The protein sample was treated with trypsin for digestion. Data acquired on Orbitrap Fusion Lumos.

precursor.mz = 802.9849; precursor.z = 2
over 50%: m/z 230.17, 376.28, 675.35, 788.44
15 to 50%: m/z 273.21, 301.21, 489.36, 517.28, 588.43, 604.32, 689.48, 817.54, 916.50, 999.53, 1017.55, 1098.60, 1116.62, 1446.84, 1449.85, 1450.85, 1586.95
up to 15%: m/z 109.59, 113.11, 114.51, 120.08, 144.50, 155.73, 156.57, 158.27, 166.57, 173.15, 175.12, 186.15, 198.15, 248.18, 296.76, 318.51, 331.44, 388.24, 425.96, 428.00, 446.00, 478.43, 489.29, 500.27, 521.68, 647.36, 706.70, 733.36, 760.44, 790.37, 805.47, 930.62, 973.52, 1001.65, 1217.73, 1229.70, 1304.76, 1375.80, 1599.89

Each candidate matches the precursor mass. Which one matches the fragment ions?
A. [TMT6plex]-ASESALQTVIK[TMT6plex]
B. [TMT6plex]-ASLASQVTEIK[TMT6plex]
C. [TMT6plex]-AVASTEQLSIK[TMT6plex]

Option A: [TMT6plex]-ASESALQTVIK[TMT6plex]. For the b and y ions, the match counts are 19 for A, 8 for B and 10 for C.

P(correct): 0.99
Fragment ions: y(1) = 376.28; y(2) = 489.36; y(3) = 588.43; y(4) = 689.48; y(5) = 817.54; y(6) = 930.62; y(7) = 1001.65; y(9) = 1217.73; y(10) = 1304.76; b(1) = 301.21; b(2) = 388.24; b(3) = 517.28; b(4) = 604.32; b(5) = 675.35; b(6) = 788.44; b(7) = 916.50; b(8) = 1017.55; b(9) = 1116.62; b(10) = 1229.70; b(8)-H2O = 999.53; b(9)-H2O = 1098.60; a(1) = 273.21; a(3) = 489.29; a(5) = 647.36; a(6) = 760.44; intact tag = 230.17